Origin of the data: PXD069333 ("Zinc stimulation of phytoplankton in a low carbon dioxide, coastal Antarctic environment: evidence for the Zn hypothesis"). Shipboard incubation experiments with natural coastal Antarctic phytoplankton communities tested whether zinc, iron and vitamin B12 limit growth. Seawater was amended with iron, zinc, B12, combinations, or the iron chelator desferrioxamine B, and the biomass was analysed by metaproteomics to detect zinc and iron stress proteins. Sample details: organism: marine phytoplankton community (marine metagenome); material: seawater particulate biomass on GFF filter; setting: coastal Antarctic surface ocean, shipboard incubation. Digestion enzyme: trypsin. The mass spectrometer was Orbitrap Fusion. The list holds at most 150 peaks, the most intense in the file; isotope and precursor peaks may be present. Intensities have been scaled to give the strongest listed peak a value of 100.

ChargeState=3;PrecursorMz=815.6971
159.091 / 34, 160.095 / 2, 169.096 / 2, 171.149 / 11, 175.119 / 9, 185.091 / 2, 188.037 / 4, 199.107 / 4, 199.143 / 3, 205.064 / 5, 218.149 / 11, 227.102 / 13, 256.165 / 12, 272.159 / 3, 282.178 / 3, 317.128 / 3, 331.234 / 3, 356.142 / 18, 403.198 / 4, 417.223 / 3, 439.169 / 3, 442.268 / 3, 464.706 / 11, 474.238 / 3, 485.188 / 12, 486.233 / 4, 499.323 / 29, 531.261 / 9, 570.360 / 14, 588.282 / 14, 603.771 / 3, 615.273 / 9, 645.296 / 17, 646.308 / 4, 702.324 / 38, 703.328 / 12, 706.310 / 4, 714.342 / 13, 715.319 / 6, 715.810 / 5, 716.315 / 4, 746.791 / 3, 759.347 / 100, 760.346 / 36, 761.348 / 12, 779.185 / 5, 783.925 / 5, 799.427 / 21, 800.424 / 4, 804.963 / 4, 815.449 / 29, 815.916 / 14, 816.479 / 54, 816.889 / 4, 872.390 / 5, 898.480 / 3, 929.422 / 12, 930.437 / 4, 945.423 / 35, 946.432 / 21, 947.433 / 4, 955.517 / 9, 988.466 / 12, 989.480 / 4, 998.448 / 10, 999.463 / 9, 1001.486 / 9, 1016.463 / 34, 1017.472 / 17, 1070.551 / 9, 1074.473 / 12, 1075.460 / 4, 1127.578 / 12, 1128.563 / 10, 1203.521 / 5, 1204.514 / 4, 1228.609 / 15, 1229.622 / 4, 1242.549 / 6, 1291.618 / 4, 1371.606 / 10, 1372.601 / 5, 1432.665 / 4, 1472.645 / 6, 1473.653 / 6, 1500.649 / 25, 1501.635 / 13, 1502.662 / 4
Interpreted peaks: 175.119 = y1+; 417.223 = y5+; 474.238 = y6+; 531.261 = y7+; 588.282 = y8+; 645.296 = y9+; 702.324 = y10+; 759.347 = y11+; 945.423 = y12+; 1074.473 = y13+; 1203.521 = y14+; 715.319 = y16++; 486.233 = b4+; 615.273 = b5+; 714.342 = b6+; 929.422 = b9+; 1016.463 = b10+; 1242.549 = b12+; 1371.606 = b13+; 1500.649 = b14+; 872.390 = b16++; 464.706 = y12-NH3++; 706.310 = y16-H2O++; 998.448 = b10-H2O+; 988.466 = a10+; 1472.645 = a14+; 185.091 = int SP; 199.107 = int PE-CO; 227.102 = int PE; 356.142 = int PEE; 485.188 = int PEEE; 159.091 = imm(W); 160.095 = imm(W) isotope; 703.328 = y10+ isotope; 760.346 = y11+ isotope; 761.348 = y11+ 2nd isotope; 1017.472 = b10+ isotope; 1204.514 = y14+ isotope; 1372.601 = b13+ isotope; 1473.653 = a14+ isotope
Match: ERAEEVTGGSPEEEWGGGGGGGGGAR
Chance of being right: 99%
Monoisotopic mass: 2444.0589 Da
Matched intensity: 58%
Bonds covered: 16 of 25
Precursor neutral mass: 2444.069 Da
Residues whose order the peaks leave open: E1-E4, T7-G9, P11-E12, G22-A25
Probably mixed in: VVGM(ox)TGDGVNDAPALAK, 2+, precursor 815.91. Ions: 199.143 = b2+; 218.149 = y2+; 256.165 = b3+; 331.234 = y3+; 403.198 = b4+; 499.323 = y5+; 570.360 = y6+; 799.427 = y8+; 946.432 = b10+; 955.517 = y10+; 1070.551 = y11+; 1228.609 = y13+; 1432.665 = y15+